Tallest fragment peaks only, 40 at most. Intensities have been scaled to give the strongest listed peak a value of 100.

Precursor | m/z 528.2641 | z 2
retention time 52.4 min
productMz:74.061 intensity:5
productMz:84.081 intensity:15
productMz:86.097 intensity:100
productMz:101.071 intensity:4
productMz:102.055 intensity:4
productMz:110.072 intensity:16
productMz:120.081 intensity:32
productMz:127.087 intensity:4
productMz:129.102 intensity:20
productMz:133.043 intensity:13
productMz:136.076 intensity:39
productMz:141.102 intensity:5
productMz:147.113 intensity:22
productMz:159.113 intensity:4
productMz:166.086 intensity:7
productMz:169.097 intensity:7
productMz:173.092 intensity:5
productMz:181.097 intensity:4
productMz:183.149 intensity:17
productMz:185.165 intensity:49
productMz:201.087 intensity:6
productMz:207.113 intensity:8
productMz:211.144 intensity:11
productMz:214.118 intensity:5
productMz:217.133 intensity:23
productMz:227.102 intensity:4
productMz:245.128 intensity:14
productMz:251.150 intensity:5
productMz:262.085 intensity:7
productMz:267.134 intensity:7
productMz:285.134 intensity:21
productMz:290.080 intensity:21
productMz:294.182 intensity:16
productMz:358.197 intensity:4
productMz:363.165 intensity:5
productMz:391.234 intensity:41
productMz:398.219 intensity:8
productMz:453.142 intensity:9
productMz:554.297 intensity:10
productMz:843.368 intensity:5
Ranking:
1. VIC[Carbamidomethyl]EYPFK (prob. 0.99)
Modified residues: carbamidomethylation on C3
Formula: C50H74N10O13S
Monoisotopic mass: 1054.5158 Da
Matched intensity: 73%
Bond coverage: 5 of 7
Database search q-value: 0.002
Taxon: Saccharomyces cerevisiae
Neutral mass: 1054.514 Da
Order not fixed by the main ion series: V1-I2, C3-E4
Matched peaks:
ion	m/z
imm. K-NH3	84.081
imm. L/I	86.097
imm. E	102.055
imm. F	120.081
y1-H2O	129.102
imm. C(cam)	133.043
imm. Y	136.076
y1	147.113
a2	185.165
internal PF-CO	217.133
internal PF	245.128
internal C[Carbamidomethyl]E-CO	262.085
internal C[Carbamidomethyl]E	290.080
y2	294.182
y3	391.234
internal C[Carbamidomethyl]EY	453.142
y4	554.297
y6	843.368

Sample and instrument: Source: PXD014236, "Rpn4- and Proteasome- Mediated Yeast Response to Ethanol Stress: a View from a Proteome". Sample species: Saccharomyces cerevisiae. Experimental condition: medium: YPD. Proteins were subjected to digestion with trypsin. Instrument used: Q Exactive HF.